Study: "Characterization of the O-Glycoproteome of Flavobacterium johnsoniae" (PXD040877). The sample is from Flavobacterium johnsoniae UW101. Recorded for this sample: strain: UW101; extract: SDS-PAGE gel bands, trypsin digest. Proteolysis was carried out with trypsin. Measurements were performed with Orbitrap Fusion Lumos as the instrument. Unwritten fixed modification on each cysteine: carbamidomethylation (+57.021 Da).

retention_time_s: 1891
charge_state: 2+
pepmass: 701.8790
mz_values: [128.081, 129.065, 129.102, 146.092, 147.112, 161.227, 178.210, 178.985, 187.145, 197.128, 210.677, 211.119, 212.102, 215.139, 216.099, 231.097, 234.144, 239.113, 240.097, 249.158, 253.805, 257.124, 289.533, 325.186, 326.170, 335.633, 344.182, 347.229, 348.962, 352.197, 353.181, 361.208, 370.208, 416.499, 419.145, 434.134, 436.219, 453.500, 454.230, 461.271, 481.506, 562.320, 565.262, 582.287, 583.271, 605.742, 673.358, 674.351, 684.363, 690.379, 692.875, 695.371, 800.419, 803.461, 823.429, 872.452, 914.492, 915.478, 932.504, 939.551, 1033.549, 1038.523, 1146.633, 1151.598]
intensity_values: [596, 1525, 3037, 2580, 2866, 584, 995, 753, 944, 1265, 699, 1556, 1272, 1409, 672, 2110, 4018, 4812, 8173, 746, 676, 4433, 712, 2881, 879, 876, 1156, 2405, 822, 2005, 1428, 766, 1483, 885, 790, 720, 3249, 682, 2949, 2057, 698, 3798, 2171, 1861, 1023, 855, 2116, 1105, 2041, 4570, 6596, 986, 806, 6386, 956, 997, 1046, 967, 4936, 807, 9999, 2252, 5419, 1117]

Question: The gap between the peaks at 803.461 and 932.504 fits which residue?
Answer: With a residue mass of 129.043, glutamate (E) matches the gap of 129.043.

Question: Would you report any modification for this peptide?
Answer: No, nothing to report.

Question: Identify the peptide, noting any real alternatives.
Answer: QQITELQTNLSK 99%

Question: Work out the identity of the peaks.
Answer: 147.112 (y1+), 234.144 (y2+), 347.229 (y3+), 461.271 (y4+), 562.320 (y5+), 690.379 (y6+), 803.461 (y7+), 932.504 (y8+), 1033.549 (y9+), 1146.633 (y10+), 257.124 (b2+), 370.208 (b3+), 129.102 (y1-H2O+), 914.492 (y8-H2O+), 915.478 (y8-NH3+), 239.113 (b2-H2O+), 240.097 (b2-NH3+), 352.197 (b3-H2O+), 353.181 (b3-NH3+), 454.230 (b4-NH3+), 582.287 (b5-H2O+), 583.271 (b5-NH3+), 695.371 (b6-H2O+), 823.429 (b7-H2O+), 1038.523 (b9-H2O+), 1151.598 (b10-H2O+), 692.875 (precursor-H2O++), 187.145 (internal-IT-CO), 197.128 (internal-IT-H2O), 215.139 (internal-IT), 216.099 (internal-TN), 231.097 (internal-TE), 326.170 (internal-ITE-H2O), 344.182 (internal-ITE)

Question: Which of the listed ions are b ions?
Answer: b2 and b3.

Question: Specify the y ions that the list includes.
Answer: y1, y2, y3, y4, y5, y6, y7, y8, y9 and y10.

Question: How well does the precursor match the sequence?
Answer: The error is -2.1 ppm relative to the theoretical m/z of 701.8805.